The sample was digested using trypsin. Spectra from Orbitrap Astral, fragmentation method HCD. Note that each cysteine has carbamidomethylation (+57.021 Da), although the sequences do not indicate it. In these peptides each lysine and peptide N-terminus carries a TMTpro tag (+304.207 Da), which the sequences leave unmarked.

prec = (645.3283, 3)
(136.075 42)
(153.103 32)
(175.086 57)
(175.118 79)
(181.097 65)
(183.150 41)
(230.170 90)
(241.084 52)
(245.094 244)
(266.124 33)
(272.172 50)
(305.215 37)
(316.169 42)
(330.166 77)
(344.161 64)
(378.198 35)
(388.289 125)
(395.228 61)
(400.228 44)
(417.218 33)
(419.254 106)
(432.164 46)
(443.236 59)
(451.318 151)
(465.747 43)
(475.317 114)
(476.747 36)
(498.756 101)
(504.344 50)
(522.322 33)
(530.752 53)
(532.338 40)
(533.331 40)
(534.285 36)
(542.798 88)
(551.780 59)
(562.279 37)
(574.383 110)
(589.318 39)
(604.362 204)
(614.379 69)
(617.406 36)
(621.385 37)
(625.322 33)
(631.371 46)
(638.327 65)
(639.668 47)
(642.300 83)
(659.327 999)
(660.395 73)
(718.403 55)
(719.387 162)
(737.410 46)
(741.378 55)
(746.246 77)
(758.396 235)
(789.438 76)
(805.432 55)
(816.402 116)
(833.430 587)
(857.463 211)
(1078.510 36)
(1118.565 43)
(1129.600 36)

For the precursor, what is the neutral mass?
In daltons, 1932.963, from (m/z − 1.00728) × 3.

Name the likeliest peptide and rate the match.
#1 GIEDNPM[Oxidation]VVPLCNR - 0.99

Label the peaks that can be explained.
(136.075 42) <?>
(153.103 32) <?>
(175.086 57) <?>
(175.118 79) <y1>
(181.097 65) <?>
(183.150 41) <?>
(230.170 90) <?>
(241.084 52) <?>
(245.094 244) <PM[Oxidation] internal>
(266.124 33) <?>
(272.172 50) <?>
(305.215 37) <cleaved tag>
(316.169 42) <?>
(330.166 77) <y5²⁺>
(344.161 64) <PM[Oxidation]V internal>
(378.198 35) <?>
(388.289 125) <?>
(395.228 61) <?>
(400.228 44) <?>
(417.218 33) <?>
(419.254 106) <?>
(432.164 46) <y3-NH3>
(443.236 59) <?>
(451.318 151) <?>
(465.747 43) <?>
(475.317 114) <b2>
(476.747 36) <?>
(498.756 101) <?>
(504.344 50) <?>
(522.322 33) <?>
(530.752 53) <?>
(532.338 40) <?>
(533.331 40) <?>
(534.285 36) <?>
(542.798 88) <?>
(551.780 59) <?>
(562.279 37) <y4>
(574.383 110) <?>
(589.318 39) <?>
(604.362 204) <b3>
(614.379 69) <?>
(617.406 36) <?>
(621.385 37) <?>
(625.322 33) <?>
(631.371 46) <?>
(638.327 65) <?>
(639.668 47) <?>
(642.300 83) <y5-NH3>
(659.327 999) <y5>
(660.395 73) <?>
(718.403 55) <?>
(719.387 162) <b4>
(737.410 46) <?>
(741.378 55) <?>
(746.246 77) <?>
(758.396 235) <y6>
(789.438 76) <?>
(805.432 55) <a5>
(816.402 116) <b5-NH3>
(833.430 587) <b5>
(857.463 211) <y7>
(1078.510 36) <?>
(1118.565 43) <?>
(1129.600 36) <?>

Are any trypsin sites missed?
None present.

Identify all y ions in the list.
y1, y4, y5, y6 and y7.

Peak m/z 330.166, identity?
m/z 330.166, ion y5²⁺, the last 5 residues (PLCNR), charge 2+.

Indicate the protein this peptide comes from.
Valine--tRNA ligase (VARS1, P26640), residues 652 to 665.